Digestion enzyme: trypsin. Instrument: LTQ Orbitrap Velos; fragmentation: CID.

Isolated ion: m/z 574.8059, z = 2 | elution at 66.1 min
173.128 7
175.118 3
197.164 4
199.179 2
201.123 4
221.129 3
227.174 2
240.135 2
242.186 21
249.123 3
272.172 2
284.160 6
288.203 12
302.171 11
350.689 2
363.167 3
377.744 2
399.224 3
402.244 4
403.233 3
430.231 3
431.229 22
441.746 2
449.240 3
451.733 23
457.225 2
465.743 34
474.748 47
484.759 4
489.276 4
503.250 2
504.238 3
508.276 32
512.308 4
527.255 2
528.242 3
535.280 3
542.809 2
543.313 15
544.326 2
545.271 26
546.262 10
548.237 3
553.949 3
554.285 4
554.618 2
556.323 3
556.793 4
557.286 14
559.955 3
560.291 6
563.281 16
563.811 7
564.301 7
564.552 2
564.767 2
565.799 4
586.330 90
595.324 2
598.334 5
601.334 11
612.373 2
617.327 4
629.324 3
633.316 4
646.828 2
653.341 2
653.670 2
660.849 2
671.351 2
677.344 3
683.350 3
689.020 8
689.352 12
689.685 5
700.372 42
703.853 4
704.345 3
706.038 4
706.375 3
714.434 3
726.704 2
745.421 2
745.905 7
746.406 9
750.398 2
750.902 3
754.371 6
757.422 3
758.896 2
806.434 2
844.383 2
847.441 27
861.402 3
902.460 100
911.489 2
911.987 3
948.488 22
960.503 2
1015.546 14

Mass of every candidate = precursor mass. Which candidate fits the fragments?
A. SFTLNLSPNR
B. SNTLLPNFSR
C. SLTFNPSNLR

It is C, SLTFNPSNLR.

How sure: 99%
What each peak is:
* 173.128 = a2
* 175.118 = y1
* 201.123 = b2
* 221.129 = internal TF-CO
* 249.123 = internal TF
* 284.160 = b3-H2O
* 288.203 = y2
* 302.171 = b3
* 350.689 = y6^2
* 363.167 = internal TFN
* 402.244 = y3
* 431.229 = b4-H2O
* 449.240 = b4
* 465.743 = y8-H2O^2
* 474.748 = y8^2
* 489.276 = y4
* 545.271 = b5-H2O
* 563.281 = b5
* 565.799 = precursor-H2O^2
* 586.330 = y5
* 683.350 = y6-NH3
* 700.372 = y6
* 844.383 = b8-NH3
* 847.441 = y7
* 861.402 = b8
* 948.488 = y8